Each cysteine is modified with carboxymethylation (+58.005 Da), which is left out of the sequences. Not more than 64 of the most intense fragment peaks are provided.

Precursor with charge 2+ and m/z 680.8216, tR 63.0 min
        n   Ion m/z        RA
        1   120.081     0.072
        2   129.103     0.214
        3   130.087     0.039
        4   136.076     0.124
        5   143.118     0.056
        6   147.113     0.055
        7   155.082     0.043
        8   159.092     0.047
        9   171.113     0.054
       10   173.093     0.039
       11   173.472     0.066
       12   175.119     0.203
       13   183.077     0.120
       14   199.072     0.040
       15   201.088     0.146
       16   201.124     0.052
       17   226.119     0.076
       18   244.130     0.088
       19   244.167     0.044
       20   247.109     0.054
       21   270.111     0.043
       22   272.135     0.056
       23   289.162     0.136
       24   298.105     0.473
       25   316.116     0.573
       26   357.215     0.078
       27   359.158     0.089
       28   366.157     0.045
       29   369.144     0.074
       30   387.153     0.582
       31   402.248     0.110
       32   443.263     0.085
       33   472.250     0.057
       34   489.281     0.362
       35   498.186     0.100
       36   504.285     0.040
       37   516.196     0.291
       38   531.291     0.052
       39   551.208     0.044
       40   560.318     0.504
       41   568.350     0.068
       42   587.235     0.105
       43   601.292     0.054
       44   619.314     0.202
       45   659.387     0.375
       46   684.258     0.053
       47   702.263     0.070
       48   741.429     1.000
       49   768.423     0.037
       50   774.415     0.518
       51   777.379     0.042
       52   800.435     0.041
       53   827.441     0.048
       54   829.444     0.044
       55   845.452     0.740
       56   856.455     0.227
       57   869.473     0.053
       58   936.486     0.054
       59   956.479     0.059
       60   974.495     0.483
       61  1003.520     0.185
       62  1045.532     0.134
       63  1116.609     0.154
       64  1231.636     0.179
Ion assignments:
mz,ion
175.119,y1 +R
289.162,y2 +N
402.248,y3 +L
489.281,y4 +S
560.318,y5 +A
659.387,y6 +V
774.415,y7 +D
845.452,y8 +A
974.495,y9 +E
1045.532,y10 +A
201.088,b2 +(+27.99)-AT
316.116,b3 +D
387.153,b4 +A
516.196,b5 +E
587.235,b6 +A
702.263,b7 +D
272.135,y2-17
472.250,y4-17
827.441,y8-18
956.479,y9-18
183.077,b2-18
298.105,b3-18
369.144,b4-18
498.186,b5-18
173.093,a2
359.158,a4
143.118,internal VA-28
171.113,internal VA
201.124,internal SL
Proposed sequence: (+27.99)-ATDAEADVASLNR
Probability: 85%
Competing matches: AT(+27.99)DAEADVASLNR - 5%
The fragments leave the site open.
Modified residues: formylation on the N-terminus
Calculated mass: 1359.6266 Da
Intensity explained: 64%
Cleavages seen: 11 of 12
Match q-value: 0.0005
Precursor neutral mass: 1359.629 Da
Residues the ladder does not order: A1-T2

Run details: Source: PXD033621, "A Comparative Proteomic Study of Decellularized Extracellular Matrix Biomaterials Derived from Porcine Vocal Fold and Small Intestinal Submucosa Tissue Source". The sample derives from Sus scrofa. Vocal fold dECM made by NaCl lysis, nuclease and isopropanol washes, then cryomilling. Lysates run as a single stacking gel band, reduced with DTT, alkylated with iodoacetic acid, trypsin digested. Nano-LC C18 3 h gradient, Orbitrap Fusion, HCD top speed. Sample details: material: vocal fold; treatment: decellularized. enzyme=trypsin. The peptides were measured on Orbitrap Fusion.